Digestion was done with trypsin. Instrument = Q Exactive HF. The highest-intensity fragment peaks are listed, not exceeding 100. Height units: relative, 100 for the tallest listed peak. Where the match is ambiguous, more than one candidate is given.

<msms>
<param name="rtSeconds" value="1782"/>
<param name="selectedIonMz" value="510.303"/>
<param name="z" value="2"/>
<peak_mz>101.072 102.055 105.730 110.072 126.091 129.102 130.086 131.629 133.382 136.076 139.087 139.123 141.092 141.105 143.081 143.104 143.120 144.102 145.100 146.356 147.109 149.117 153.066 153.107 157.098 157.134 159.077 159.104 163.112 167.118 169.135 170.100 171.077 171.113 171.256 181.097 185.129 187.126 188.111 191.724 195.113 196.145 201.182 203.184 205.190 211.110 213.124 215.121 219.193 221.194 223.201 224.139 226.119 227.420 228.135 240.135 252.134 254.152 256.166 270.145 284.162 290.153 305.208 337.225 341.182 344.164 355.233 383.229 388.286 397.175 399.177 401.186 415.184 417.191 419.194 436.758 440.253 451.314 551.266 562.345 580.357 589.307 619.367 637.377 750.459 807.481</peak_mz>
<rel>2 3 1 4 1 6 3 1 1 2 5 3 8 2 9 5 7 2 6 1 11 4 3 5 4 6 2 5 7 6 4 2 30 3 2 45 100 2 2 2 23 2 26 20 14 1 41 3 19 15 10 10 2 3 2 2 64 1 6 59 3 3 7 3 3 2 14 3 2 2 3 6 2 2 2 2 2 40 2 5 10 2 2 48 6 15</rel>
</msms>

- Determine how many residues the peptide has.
  It has 7 residues.

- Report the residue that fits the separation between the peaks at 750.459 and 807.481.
  Spacing 57.022 -> glycine (G), residue mass 57.021.

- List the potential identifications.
  [Acetyl]-VAGAEVK[iTRAQ8plex]
ID confidence: 85%
Other candidates: [Acetyl]-VAGAVEK[iTRAQ8plex], probability 5%
The peaks leave doubt about the order of one residue pair.

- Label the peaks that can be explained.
  102.055 imm. E
185.129 a2
195.113 b2-H2O
213.124 b2
252.134 b3-H2O
270.145 b3
341.182 b4
451.314 y1
750.459 y4
807.481 y5

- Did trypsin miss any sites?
  No missed cleavages.

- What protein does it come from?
  Uncharacterized protein (A0A8C2P714), residues 1 to 7.